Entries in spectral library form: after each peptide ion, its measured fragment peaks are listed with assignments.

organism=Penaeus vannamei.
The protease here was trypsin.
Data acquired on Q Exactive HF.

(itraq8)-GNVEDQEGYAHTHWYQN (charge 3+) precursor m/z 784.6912
  101.071 10 "imm(Q)"
  102.055 8 "imm(E)"
  110.071 34 "imm(H)"
  133.061 9 "y1"
  136.076 44 "imm(Y)"
  139.086 12
  141.093 15
  143.101 12
  145.099 16
  147.110 15
  149.117 14
  157.097 6
  158.081 7
  159.091 36 "imm(W)"
  160.088 6
  161.110 6
  163.111 6
  175.119 9
  201.183 22
  203.183 19
  205.191 18
  219.192 19
  221.193 16
  223.200 12
  227.065 12
  239.114 8
  243.109 21 "y2-H2O"
  244.092 19 "y2-NH3"
  253.079 100
  255.085 17
  261.119 9 "y2"
  292.130 11 "int(GYA)"
  305.205 16
  324.147 7
  362.228 16 "b1"
  418.296 14
  434.249 19
  436.254 7
  476.270 34 "b2"
  547.346 8 "a3"
  575.338 27 "b3"
  607.420 7
  658.338 27
  699.341 18
  704.381 14 "b4"
  794.372 7 "b12-H2O++"
  803.876 6
  819.403 19 "b5"
  858.403 6
  863.400 6 "b13-NH3++"
  871.902 8 "b13++"
  882.441 7
  947.473 9 "b6"
  963.548 9
  1011.478 7
  1093.494 6
  1133.548 8 "b8"
  1134.528 7
  1149.624 7
  1262.708 7
  1263.682 8
  1265.694 6
  1315.673 37
  1367.635 6 "b10"
Assignment confidence: high